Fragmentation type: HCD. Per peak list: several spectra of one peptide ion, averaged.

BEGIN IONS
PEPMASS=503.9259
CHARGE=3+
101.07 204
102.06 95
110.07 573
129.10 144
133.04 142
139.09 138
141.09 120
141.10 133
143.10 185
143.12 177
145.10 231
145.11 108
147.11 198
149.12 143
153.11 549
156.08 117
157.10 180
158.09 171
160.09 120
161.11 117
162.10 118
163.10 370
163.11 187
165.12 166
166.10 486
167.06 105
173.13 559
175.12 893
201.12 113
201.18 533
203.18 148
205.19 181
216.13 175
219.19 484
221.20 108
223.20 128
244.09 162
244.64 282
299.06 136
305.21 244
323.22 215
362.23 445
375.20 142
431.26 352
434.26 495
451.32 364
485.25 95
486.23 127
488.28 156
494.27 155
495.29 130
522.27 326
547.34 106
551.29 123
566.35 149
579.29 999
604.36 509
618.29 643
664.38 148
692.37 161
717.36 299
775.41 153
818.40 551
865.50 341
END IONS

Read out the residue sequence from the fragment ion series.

The precursor appears at m/z 503.9259 with charge 3+; its neutral mass is 1508.756 Da.

Series: y; read from: C-terminus; start: water plus a proton (19.018):
y1 175.12: +156.10 = R
y3 375.20: +200.08 = tentatively A + E, or C + P, order unknown
y5 618.29: +243.09 = tentatively D + Q, or E + N, or G + W, order unknown
y6 717.36: +99.07 = V
y7 818.40: +101.04 = T
Delta (MH+ - last y): 691.36 = unidentified residues

b ladder (N-terminus first), start = proton (1.007):
b1 362.23: +361.22 = G with the terminal +304.21
b? 522.27: +160.04 = tentatively C + G, order unknown
b? 579.29: +57.02 = G
b? 692.37: +113.08 = L/I

Result: (+304.21)-G{160.04}GLTV{243.09}{200.08}R, incomplete where a mass is shown. Read L as L or I.

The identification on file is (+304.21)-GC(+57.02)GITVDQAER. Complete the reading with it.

160.04 = C(+57.02) (calculated 160.031)
243.09 = DQ (calculated 243.086)
200.08 = AE (calculated 200.080)
Calculated mass 1508.756 Da; observed 1508.756 Da.

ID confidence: high
Peak assignments: 101.07 -> imm(Q), 102.06 -> imm(E), 133.04 -> imm(C(cam)), 158.09 -> y1-NH3, 175.12 -> y1, 305.21 -> whole tag, 362.23 -> b1, 375.20 -> y3, 485.25 -> y4-H2O, 486.23 -> y4-NH3, 494.27 -> a2, 522.27 -> b2, 551.29 -> a3, 579.29 -> b3, 618.29 -> y5, 664.38 -> a4, 692.37 -> b4, 717.36 -> y6, 775.41 -> b5-H2O, 818.40 -> y7